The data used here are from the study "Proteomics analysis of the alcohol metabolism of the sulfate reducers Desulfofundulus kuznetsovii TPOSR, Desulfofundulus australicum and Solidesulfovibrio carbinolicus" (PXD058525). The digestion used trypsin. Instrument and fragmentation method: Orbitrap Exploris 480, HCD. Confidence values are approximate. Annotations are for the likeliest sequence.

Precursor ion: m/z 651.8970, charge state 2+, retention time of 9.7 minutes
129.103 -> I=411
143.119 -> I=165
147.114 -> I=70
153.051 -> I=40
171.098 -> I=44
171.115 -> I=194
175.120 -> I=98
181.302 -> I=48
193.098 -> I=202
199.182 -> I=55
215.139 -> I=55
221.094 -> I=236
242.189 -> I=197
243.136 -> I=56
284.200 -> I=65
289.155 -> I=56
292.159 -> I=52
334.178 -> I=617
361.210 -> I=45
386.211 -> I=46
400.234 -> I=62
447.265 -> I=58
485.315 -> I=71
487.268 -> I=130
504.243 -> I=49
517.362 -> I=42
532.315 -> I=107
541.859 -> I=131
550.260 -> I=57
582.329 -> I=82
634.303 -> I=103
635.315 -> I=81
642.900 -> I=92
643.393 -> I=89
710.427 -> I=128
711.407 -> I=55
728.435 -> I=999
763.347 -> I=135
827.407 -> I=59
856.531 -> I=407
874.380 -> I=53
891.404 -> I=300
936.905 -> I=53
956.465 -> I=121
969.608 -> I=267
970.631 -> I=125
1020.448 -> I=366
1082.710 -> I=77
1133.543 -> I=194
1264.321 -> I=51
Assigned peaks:
147.114: y1 +K
532.315: y4 +KQE
728.435: y6 +PV
856.531: y7 +K
969.608: y8 +L
485.315: y8^2+
1082.710: y9 +I
541.859: y9^2+
221.094: b2 +GY
334.178: b3 +I
447.265: b4 +L
129.103: y1-18
386.211: y3-18
710.427: y6-18
711.407: y6-17
193.098: a2
642.900: parent-18^2+
643.393: parent-17^2+
242.189: int. LK
582.329: int. PVKQE
ID: GYILKPVKQEK - 99%
Monoisotopic mass: 1301.7707 Da | Precursor mass error: +6.7 ppm | Matched intensity: 60% | Bond coverage: 6 of 10 | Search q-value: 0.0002 | Neutral mass: 1301.779 Da | Stretches of unproven order: G1-Y2, P6-V7, K8-E10
Looks chimeric with: AVIEQEM(ox)SPQR, charge 2, m/z 652.32; its peaks: b2 171.115, y1 175.120, b3 284.200, y3 400.234, y4 487.268, y5 634.303, y6 763.347, y7 891.404, y8 1020.448